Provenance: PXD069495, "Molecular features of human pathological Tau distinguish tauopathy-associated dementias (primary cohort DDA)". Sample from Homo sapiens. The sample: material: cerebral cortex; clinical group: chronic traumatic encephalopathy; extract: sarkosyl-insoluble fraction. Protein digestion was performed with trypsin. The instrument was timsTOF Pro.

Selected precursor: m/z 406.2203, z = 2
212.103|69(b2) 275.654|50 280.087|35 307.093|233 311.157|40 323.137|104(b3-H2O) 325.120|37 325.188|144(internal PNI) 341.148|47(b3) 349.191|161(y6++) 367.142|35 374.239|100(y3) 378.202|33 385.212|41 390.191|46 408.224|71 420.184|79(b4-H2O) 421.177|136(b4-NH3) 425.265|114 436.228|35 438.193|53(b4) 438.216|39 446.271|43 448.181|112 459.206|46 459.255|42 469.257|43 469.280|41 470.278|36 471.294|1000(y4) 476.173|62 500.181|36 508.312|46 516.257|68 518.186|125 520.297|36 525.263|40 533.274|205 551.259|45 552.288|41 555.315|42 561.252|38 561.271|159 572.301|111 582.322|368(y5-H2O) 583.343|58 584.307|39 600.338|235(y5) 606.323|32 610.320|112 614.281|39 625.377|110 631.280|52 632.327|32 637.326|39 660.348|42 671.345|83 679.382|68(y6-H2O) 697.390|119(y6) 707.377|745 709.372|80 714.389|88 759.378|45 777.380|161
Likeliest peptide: NPEPNIK
How sure: 0.80
Could also be: none of these (0.20)
Neutral mass: 810.426 Da